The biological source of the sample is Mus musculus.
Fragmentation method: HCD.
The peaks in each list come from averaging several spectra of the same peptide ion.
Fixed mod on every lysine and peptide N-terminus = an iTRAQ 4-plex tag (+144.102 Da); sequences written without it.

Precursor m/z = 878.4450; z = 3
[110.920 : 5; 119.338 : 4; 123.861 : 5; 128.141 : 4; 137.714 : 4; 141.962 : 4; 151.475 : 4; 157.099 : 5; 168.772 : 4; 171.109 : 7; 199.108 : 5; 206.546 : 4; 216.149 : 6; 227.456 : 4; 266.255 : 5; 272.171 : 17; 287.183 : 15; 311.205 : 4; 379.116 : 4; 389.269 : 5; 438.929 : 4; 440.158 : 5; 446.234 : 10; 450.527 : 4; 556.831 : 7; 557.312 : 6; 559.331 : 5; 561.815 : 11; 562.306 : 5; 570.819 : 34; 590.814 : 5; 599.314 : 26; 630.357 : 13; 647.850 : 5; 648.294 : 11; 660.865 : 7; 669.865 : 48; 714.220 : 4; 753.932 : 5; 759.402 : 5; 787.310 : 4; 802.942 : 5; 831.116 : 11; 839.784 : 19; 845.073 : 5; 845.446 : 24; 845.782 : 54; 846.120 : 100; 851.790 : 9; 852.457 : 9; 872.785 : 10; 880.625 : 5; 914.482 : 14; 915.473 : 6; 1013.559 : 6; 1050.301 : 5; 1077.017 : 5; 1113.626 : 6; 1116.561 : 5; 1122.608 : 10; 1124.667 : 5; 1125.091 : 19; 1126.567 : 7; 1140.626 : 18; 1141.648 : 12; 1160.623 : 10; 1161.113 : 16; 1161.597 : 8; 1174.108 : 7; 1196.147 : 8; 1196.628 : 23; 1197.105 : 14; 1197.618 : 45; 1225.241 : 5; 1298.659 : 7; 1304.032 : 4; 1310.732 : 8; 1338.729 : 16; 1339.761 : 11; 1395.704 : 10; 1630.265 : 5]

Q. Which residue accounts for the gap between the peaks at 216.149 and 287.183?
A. Gap of 71.034 observed, consistent with residue mass 71.037 for alanine (A).

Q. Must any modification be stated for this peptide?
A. Modified: yes (phosphorylation on S16).

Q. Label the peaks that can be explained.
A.
| m/z | ion |
|---|---|
| 272.171 | y2 +PR |
| 446.234 | y4 +SS |
| 630.357 | y6 +AL |
| 845.446 | y8 +SQ |
| 648.294 | y12^2 |
| 1077.017 | y20^2 |
| 216.149 | b1 +A |
| 287.183 | b2 +A |
| 1140.626 | b10 |
| 570.819 | b10^2 |
| 1338.729 | b12 +PT |
| 669.865 | b12^2 |
| 914.482 | y9-H3PO4 |
| 1197.618 | y12-H3PO4 |
| 599.314 | y12-H3PO4^2 |
| 1298.659 | y13-H3PO4 |
| 1395.704 | y14-H3PO4 |
| 1116.561 | y21-H2O^2 |
| 1125.091 | y22-H3PO4^2 |
| 1160.623 | y23-H3PO4^2 |
| 1122.608 | b10-H2O |
| 561.815 | b10-H2O^2 |
| 562.306 | b10-NH3^2 |
| 660.865 | b12-H2O^2 |
| 802.942 | b15-NH3^2 |
| 1310.732 | a12 |
| 845.782 | precursor-H3PO4^3 |
| 171.109 | internal TP-CO |
| 199.108 | internal TP |
| 846.120 | precursor-H3PO4^3 13C |
| 915.473 | y9-H3PO4 13C |
| 1141.648 | b10 13C |
| 1161.113 | y23-H3PO4^2 13C |
| 1161.597 | y23-H3PO4^2 13C2 |

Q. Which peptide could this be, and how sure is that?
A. AAPPRPGTFTPTPSVS[Phospho]SQALSSPR - 95%